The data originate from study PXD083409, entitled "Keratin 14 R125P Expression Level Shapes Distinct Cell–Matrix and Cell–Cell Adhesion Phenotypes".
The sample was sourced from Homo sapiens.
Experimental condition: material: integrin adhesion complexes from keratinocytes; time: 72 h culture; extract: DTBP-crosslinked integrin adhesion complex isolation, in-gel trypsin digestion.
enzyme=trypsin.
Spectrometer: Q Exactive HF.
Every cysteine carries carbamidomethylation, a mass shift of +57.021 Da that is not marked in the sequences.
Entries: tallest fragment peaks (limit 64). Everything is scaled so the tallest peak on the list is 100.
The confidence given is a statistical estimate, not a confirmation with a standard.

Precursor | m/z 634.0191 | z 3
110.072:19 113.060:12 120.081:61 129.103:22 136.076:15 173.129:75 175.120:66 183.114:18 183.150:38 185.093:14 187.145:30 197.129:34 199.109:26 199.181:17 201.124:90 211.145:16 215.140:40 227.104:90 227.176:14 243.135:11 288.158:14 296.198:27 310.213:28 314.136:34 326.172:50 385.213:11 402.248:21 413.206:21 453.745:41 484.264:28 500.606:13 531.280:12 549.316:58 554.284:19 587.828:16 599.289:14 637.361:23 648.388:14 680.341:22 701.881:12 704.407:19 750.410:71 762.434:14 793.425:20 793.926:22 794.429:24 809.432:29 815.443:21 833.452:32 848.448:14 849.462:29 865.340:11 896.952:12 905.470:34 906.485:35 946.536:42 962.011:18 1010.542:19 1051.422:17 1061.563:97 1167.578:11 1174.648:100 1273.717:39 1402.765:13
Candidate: LSLSPEVLDLT(+27.99)SNSLKR, probability 75%; LSLSPEVLDLTSNS(+27.99)LKR, probability 5%; LSLSPEVLDLTS(+27.99)NSLKR, probability 5%
The site of the modification is ambiguous.
Protein: Laminin subunit alpha-3 (LAMA3, Q16787)
Residues: 2904-2920
Taxon: Homo sapiens
Neutral mass: 1899.035 Da
Explained peaks under the best match:
* 173.129 = a2
* 175.120 = y1
* 183.114 = b2-H2O
* 185.093 = int. SP
* 199.109 = int. PE-CO
* 201.124 = b2
* 215.140 = int. LT(+27.99)-CO
* 227.104 = int. PE
* 243.135 = int. LT(+27.99)
* 288.158 = int. SLS
* 296.198 = b3-H2O
* 314.136 = int. SPE
* 326.172 = int. PEV
* 413.206 = int. SPEV
* 531.280 = y9++
* 554.284 = int. PEVLD
* 587.828 = y10++
* 637.361 = y11++
* 701.881 = y12++
* 704.407 = y6
* 750.410 = y13++
* 793.926 = y14++
* 794.429 = y14++ isotope
* 815.443 = y7-H2O
* 833.452 = y7
* 946.536 = y8
* 1061.563 = y9
* 1174.648 = y10
* 1273.717 = y11
* 1402.765 = y12